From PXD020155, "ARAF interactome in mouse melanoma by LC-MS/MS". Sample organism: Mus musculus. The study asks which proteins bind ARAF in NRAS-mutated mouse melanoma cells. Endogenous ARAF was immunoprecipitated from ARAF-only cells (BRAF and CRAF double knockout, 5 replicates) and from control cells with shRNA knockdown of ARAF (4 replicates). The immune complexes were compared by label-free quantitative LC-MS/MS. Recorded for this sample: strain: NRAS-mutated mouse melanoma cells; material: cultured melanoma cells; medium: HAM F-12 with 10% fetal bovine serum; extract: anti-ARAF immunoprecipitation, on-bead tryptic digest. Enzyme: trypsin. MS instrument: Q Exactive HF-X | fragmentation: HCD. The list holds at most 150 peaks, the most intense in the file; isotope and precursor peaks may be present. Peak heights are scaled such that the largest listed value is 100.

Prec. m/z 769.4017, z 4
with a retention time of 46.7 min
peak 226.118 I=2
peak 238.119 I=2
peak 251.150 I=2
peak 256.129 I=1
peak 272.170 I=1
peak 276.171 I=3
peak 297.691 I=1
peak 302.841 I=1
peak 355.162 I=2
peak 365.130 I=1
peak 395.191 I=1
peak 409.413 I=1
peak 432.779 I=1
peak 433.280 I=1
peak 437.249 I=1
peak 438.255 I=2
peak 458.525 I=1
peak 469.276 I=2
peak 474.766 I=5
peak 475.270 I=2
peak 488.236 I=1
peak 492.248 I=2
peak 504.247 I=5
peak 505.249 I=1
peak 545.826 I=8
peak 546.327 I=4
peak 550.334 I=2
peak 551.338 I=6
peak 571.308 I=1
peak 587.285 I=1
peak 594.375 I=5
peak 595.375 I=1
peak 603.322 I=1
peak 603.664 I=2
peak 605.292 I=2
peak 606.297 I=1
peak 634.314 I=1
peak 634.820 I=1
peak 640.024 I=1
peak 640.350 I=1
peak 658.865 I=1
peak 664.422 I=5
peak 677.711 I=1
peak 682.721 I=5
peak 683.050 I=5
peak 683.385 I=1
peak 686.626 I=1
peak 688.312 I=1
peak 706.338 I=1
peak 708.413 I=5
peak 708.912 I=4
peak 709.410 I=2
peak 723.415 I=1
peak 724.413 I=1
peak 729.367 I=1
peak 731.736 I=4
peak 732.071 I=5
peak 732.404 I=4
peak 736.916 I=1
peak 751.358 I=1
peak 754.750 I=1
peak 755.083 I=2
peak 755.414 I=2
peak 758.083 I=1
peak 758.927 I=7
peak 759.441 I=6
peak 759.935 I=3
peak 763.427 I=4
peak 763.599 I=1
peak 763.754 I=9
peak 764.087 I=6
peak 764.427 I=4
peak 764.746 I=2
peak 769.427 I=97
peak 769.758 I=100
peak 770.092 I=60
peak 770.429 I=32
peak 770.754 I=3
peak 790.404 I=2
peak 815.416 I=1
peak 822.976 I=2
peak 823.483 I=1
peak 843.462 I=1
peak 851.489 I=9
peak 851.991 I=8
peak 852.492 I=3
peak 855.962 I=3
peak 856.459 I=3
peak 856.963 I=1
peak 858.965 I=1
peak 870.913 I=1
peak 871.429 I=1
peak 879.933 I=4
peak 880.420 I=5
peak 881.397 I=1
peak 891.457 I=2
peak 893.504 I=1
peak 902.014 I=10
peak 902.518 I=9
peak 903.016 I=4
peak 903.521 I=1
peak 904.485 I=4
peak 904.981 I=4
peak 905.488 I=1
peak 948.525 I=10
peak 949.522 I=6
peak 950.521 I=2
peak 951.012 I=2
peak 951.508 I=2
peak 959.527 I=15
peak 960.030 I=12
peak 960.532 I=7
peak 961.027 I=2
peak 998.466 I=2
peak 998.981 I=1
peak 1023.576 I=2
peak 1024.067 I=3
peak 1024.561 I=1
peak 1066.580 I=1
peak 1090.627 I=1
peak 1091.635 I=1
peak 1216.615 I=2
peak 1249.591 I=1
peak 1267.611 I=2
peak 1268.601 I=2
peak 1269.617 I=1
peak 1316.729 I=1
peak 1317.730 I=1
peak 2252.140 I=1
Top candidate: HLEELEEKSATPPPAEPASLPQEPPKPR [90%]
Modified residues: none | Monoisotopic mass: 3073.5720 Da | Precursor mass error: +1.8 ppm | Backbone bonds with an ion: 12 of 27 | Taxon: Mus musculus | Observed mass: 3073.578 Da | Order taken from the database: H1-L2, E3-E6, K8-T11, P13-A15, P17-L20, P24-K26, P27-R28
Ion assignments: 238.119 is int(PAS-H2O), 251.150 is b2, 256.129 is int(PAS), 272.170 is y2, 297.691 is y5^2+, 355.162 is int(PQE), 395.191 is int(PPAE), 474.766 is y8^2+, 475.270 is y8^2+ M+1, 492.248 is int(PPPAE), 594.375 is y5, 595.375 is y5 M+1, 603.322 is y17^3+, 634.314 is b11^2+, 634.820 is b11^2+ M+1, 658.865 is y12^2+, 723.415 is y6, 724.413 is y6 M+1, 751.358 is b6, 815.416 is b15^2+, 851.489 is y7, 852.492 is y7 M+1, 855.962 is y16^2+, 856.459 is y16^2+ M+1, 856.963 is y16^2+ M+2, 870.913 is b16-H2O^2+, 871.429 is b16-NH3^2+, 879.933 is b16^2+, 880.420 is b7, 904.485 is y17^2+, 904.981 is y17^2+ M+1, 905.488 is y17^2+ M+2, 948.525 is y8, 949.522 is y8 M+1, 950.521 is y8 M+2, 998.981 is b19-NH3^2+, 1249.591 is b11-H2O, 1267.611 is b11, 1316.729 is y12, 1317.730 is y12 M+1